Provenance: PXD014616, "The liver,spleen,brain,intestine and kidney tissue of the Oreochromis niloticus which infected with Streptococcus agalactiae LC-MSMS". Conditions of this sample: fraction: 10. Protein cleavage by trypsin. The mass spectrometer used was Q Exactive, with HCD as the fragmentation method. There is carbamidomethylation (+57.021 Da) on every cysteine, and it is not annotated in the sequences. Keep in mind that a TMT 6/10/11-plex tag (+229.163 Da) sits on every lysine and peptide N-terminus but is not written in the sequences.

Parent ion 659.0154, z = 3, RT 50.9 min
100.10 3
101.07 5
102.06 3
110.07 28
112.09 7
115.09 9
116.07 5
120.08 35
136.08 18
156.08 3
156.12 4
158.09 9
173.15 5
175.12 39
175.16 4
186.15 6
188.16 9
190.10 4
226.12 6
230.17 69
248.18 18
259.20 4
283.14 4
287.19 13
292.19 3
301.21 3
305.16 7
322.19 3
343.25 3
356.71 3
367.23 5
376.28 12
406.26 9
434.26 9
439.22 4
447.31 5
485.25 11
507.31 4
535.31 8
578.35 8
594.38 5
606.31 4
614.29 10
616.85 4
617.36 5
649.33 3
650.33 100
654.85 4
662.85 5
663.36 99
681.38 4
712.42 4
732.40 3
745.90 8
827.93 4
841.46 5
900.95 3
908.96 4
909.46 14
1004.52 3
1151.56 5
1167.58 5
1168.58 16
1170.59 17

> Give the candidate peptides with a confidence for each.
GFTDPQKEEYFR, probability 0.99

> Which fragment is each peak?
[(101.07, "Imm-Q"), (102.06, "Imm-E"), (112.09, "Imm-R-NH3"), (120.08, "Imm-F"), (136.08, "Imm-Y"), (158.09, "y(1)-NH3"), (175.12, "y(1)"), (226.12, "PQ internal"), (230.17, "intact tag"), (259.20, "a(1)"), (287.19, "b(1)"), (305.16, "y(2)-NH3"), (322.19, "y(2)"), (406.26, "a(2)"), (434.26, "b(2)"), (485.25, "y(3)"), (507.31, "a(3)"), (535.31, "b(3)"), (606.31, "y(7)-NH3 2+"), (614.29, "y(4)"), (616.85, "b(7) 2+"), (617.36, "b(7) 2+ M+1"), (650.33, "b(4)"), (654.85, "y(8)-NH3 2+"), (663.36, "y(8) 2+"), (681.38, "b(8) 2+"), (712.42, "PQKE internal"), (745.90, "b(9) 2+"), (841.46, "PQKEE internal"), (1004.52, "PQKEEY internal")]

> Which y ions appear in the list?
y1, y2, y3, y4 and y8.

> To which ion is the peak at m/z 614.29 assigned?
Ion: y(4). m/z: 614.29. Corresponds to the last 4 residues (EYFR), charge 1+.